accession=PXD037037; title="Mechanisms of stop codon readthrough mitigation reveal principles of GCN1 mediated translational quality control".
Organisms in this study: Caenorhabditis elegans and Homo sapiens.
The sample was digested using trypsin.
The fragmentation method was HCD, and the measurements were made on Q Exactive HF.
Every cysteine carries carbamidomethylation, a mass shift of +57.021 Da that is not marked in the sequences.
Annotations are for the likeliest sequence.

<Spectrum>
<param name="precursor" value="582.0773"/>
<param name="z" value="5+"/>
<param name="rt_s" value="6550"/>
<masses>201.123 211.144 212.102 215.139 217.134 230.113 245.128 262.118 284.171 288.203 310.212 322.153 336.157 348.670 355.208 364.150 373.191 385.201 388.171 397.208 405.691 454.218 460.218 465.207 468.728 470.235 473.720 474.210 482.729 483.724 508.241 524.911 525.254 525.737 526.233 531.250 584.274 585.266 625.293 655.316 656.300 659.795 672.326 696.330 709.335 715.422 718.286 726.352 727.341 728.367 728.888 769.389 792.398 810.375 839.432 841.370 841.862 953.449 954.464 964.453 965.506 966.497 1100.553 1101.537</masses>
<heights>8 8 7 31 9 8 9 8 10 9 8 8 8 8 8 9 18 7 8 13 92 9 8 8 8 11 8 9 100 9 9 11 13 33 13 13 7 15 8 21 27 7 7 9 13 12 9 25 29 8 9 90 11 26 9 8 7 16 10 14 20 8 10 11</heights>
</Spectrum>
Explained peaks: 397.208 [y3 +SYK], 672.326 [y5 +FQ], 769.389 [y6 +P], 385.201 [y6++], 965.506 [y8 +PV], 526.233 [b5], 625.293 [b6 +V], 696.330 [b7 +A], 348.670 [b7++], 810.375 [b8 +N], 405.691 [b8++], 454.218 [b9++ +P], 964.453 [b10 +G], 482.729 [b10++], 322.153 [b10+++], 531.250 [b11++ +P], 659.795 [b13++ +PC], 841.370 [b16++ +TFD], 508.241 [y4-NH3], 655.316 [y5-NH3], 473.720 [b10-H2O++], 474.210 [b10-NH3++], 727.341 [precursor++++], 212.102 [NP internal], 217.134 [PF-CO internal], 245.128 [PF internal], 364.150 [TFD internal], 460.218 [PFQS internal], 718.286 [PPCTFD internal]
Sequences that fit:
  GHGHHVANPGPPCTFDLM[+15.9949]PVPFQSYK, probability 98%
Error: +2.5 ppm
Share of listed intensity explained: 58%
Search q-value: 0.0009
Protein match: Deltamethrin resistance protein prag01 domain-containing protein (CELE_F23H11.5, O01917)
Order not fixed by the main ion series: G1-H5, P12-C13, T14-D16, L17-M18, P19-V20, F22-Q23, S24-K26